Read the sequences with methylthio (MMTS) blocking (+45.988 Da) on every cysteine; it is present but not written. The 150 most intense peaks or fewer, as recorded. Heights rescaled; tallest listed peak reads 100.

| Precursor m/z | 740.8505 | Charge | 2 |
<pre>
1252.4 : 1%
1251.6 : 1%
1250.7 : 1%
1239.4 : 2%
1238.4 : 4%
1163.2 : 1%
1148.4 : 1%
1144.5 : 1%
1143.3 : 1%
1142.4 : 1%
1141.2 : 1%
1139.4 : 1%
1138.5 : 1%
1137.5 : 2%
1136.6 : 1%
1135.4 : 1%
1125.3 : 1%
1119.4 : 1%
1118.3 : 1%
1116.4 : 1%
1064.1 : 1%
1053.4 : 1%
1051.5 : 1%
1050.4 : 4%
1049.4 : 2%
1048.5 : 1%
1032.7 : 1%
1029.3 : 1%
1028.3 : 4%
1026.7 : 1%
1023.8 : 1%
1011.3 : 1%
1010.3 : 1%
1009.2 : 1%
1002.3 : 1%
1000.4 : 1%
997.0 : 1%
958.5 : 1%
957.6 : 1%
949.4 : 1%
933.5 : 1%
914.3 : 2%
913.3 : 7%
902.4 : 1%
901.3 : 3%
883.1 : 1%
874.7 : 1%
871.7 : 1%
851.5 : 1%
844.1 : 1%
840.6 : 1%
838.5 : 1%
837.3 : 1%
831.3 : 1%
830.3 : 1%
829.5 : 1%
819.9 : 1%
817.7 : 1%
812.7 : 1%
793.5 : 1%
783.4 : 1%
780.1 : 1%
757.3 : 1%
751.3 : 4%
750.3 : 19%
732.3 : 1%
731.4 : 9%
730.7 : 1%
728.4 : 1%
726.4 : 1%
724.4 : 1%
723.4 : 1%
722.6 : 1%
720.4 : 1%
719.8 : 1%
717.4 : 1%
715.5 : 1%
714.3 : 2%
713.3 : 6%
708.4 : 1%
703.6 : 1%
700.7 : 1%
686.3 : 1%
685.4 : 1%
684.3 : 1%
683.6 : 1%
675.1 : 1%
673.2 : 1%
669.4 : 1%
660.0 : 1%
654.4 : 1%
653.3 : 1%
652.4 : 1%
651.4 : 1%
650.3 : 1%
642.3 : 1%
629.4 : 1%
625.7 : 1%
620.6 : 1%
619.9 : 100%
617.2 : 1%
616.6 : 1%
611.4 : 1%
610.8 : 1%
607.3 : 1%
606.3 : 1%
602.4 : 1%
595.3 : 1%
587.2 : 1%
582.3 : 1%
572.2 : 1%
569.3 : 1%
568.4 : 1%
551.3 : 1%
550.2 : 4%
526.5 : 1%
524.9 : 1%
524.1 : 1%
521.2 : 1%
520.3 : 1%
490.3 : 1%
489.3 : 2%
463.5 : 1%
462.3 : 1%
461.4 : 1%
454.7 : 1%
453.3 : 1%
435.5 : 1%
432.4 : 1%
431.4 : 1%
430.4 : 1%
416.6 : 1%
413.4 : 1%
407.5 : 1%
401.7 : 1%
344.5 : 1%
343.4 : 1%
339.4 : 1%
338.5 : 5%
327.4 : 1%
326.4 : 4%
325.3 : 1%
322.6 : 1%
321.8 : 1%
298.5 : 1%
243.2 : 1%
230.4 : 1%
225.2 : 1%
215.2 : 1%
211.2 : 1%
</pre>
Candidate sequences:
- EIPLDYPEADYR | 0.90
Modifications: none; Chemical formula: C67H97N15O23; Monoisotopic mass: 1479.6882 Da; Bond coverage: 3 of 11; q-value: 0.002; Protein match: Cuticular protein (BEMITA_LOCUS11999, A0A9P0F5W7); Protein's organism: Bemisia tabaci
Fragment annotation: b5-H2O (550.2), b5-H2O 13C (551.3), y10^2 (619.9), b6-H2O (713.3), b6-H2O 13C (714.3), b6 (731.4), b6 13C (732.3), y6 (750.3), y6 13C (751.3), y7 (913.3), y7 13C (914.3), y10 (1238.4), y10 13C (1239.4)

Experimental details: Taxon: Bemisia tabaci. Sample details: material: whole adult insects; medium: cotton seedlings. For digestion, trypsin was used. The instrument was LTQ Orbitrap Velos. Fragment masses are of low resolution, good to about 0.5 m/z.